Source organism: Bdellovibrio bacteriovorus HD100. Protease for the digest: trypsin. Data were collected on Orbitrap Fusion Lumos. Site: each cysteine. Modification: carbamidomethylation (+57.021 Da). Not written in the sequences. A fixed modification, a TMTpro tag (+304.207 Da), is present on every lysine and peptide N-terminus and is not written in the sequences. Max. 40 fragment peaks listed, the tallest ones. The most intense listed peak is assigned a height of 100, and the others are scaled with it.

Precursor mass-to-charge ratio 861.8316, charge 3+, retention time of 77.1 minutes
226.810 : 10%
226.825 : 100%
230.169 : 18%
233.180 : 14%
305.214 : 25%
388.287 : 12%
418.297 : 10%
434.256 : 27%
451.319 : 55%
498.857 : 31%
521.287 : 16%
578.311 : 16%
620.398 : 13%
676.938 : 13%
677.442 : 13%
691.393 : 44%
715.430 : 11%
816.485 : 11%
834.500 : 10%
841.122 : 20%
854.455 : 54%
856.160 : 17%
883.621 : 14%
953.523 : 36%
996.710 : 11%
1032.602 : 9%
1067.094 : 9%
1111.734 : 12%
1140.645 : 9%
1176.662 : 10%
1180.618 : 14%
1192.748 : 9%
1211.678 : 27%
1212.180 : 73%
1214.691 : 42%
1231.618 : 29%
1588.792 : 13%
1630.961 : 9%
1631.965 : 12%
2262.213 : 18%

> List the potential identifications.
  ESGLYVYDIQDLKK [0.99]

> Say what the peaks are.
mz,ion
305.21,whole tag
434.26,b1
451.32,y1
498.86,y3²⁺
521.29,b2
578.31,b3
620.40,y5²⁺
676.94,y6²⁺
677.44,y6²⁺ 13C
691.39,b4
854.46,b5
856.16,p-NH3³⁺
883.62,y2
953.52,b6
996.71,y3
1067.09,b13²⁺
1111.73,y4
1231.62,b8
1630.96,y8
1631.97,y8 13C

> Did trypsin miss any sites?
Total missed: 1 (after K13).